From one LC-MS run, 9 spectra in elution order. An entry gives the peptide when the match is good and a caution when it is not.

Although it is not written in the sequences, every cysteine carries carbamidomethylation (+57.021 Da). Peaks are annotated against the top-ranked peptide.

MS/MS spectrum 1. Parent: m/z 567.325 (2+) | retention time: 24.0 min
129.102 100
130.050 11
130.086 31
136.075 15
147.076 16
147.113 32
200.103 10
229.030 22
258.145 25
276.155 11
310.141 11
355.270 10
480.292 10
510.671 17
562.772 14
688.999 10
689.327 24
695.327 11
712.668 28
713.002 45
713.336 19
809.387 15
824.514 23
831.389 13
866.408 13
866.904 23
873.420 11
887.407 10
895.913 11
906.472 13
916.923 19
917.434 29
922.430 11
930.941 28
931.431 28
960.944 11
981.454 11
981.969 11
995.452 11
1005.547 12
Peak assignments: 130.050 (y1-NH3) | 136.075 (imm(Y)) | 147.076 (y1) | 310.141 (y2) | 824.514 (b7) | 906.472 (y7) | 1005.547 (y8)
Ranked matches:
1) KVVRNLNYQ (strong, 90%)
Mods: none
Chemical formula: C50H84N16O14

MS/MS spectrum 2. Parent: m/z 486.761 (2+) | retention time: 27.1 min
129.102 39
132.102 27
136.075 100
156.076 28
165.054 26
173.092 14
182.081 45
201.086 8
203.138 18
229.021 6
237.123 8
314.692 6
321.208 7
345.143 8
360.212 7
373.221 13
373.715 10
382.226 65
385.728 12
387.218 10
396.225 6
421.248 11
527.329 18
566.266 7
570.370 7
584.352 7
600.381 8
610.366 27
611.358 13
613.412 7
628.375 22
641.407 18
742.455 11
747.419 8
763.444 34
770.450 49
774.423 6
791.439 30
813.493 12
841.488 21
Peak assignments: 136.075 (imm(Y)) | 182.081 (y1) | 314.692 (b5++) | 345.143 (y2) | 387.218 (b6-H2O++) | 396.225 (b6++) | 527.329 (b4) | 600.381 (a5) | 610.366 (b5-H2O) | 628.375 (b5) | 763.444 (a6) | 791.439 (b6)
Ranked matches:
1) KRLETYY (weak, 50%)
Likely also present: KRITAAEAL [z=2] - 132.102 (y1) | 203.138 (y2) | 570.370 (b5) | 641.407 (b6) | 770.450 (b7) | 841.488 (b8)

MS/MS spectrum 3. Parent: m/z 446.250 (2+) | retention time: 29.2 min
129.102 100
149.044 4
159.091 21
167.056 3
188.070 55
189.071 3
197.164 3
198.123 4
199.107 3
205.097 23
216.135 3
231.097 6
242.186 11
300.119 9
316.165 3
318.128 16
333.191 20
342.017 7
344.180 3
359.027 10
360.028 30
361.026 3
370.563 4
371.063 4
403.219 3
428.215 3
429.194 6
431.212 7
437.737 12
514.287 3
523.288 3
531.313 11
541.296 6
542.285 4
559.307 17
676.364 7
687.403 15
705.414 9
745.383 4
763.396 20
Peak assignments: 159.091 (imm(W)) | 198.123 (b2-H2O) | 199.107 (b2-NH3) | 205.097 (y1) | 216.135 (b2) | 300.119 (STE-H2O internal) | 316.165 (y2-NH3) | 318.128 (STE internal) | 333.191 (y2) | 344.180 (TEI internal) | 428.215 (b4-H2O) | 429.194 (b4-NH3) | 431.212 (STEI internal) | 437.737 (precursor-NH3++) | 531.313 (a5) | 541.296 (b5-H2O) | 542.285 (b5-NH3) | 559.307 (b5) | 676.364 (y5) | 687.403 (b6) | 745.383 (y6-H2O) | 763.396 (y6)
Ranked matches:
1) KSTEIKW (strong, 85%)
Mods: none
Chemical formula: C41H66N10O12

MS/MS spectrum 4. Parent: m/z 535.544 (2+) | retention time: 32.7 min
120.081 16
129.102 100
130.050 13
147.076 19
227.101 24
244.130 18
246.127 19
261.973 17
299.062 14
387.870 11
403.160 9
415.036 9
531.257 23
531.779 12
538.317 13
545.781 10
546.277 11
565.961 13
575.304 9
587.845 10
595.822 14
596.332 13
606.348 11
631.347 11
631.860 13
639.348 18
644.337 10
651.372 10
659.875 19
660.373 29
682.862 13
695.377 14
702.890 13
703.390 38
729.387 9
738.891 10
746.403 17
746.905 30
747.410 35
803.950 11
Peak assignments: nothing assigned
Ranked matches: unidentified

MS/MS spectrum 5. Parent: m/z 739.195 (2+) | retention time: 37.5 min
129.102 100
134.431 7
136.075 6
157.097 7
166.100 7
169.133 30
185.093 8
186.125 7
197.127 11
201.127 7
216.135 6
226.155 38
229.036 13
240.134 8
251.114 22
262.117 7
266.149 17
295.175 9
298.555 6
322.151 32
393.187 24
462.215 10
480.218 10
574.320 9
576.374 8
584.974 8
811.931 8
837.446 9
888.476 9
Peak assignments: nothing assigned
Ranked matches: unidentified

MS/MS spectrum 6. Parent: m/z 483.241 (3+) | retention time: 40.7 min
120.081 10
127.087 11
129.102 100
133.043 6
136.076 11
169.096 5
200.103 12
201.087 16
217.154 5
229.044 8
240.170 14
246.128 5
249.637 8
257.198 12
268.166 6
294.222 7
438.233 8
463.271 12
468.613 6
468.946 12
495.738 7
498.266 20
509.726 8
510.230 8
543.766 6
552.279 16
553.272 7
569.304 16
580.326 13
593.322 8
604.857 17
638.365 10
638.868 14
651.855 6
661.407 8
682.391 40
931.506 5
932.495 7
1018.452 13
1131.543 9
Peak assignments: 133.043 (imm(C(cam))) | 200.103 (y2-H2O) | 201.087 (y2-NH3) | 498.266 (b4-NH3) | 509.726 (b8++) | 510.230 (b8++ 13C) | 1018.452 (b8) | 1131.543 (b9)
Ranked matches:
1) KEKEIDDCLVQA (weak, 60%)

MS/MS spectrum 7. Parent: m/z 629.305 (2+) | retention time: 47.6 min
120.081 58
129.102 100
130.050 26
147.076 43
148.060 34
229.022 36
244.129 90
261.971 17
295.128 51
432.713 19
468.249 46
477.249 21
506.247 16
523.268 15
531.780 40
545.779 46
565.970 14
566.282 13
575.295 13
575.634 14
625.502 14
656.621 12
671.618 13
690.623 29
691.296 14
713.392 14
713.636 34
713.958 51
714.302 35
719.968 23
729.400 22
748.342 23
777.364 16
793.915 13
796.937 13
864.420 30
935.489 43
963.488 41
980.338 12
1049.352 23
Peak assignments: 120.081 (imm(F)) | 130.050 (y1-H2O) | 148.060 (y1) | 295.128 (y2) | 432.713 (b7++) | 864.420 (b7) | 935.489 (a8) | 963.488 (b8)
Ranked matches:
1) KRNCFASVFE (moderate, 80%)

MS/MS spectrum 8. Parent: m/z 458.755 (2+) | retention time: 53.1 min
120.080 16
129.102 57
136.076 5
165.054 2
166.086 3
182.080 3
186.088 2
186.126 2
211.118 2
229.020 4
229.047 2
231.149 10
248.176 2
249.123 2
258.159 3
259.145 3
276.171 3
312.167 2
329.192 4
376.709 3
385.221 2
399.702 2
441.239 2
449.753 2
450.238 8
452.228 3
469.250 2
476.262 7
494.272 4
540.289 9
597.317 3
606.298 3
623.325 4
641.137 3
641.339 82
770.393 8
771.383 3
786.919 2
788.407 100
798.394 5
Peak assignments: 120.080 (imm(F)) | 166.086 (y1) | 248.176 (a2) | 249.123 (FT internal) | 258.159 (b2-H2O) | 259.145 (b2-NH3) | 276.171 (b2) | 312.167 (y5-H2O++) | 329.192 (TAR internal) | 449.753 (precursor-H2O++) | 450.238 (precursor-NH3++) | 452.228 (y3-NH3) | 469.250 (y3) | 476.262 (FTAR internal) | 540.289 (y4) | 623.325 (y5-H2O) | 641.339 (y5) | 770.393 (y6-H2O) | 771.383 (y6-NH3) | 788.407 (y6)
Ranked matches:
1) KFTARFF (very strong, 98%)
Mods: none
Chemical formula: C46H65N11O9

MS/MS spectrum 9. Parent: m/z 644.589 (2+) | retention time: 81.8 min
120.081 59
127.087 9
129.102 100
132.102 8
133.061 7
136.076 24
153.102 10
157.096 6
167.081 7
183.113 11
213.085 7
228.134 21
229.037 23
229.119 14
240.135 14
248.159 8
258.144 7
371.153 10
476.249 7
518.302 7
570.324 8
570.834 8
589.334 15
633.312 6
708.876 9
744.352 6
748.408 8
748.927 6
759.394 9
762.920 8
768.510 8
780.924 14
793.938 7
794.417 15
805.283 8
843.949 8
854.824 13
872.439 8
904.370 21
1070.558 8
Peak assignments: nothing assigned
Ranked matches: no confident match

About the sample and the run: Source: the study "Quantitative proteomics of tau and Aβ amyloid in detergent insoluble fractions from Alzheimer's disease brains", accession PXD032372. Species: Homo sapiens. Recorded for this sample: material: frontal cortex; clinical group: Alzheimer's disease. Proteins were cut into peptides with Lys-N. Fragment spectra were generated by HCD and measured on Orbitrap Eclipse.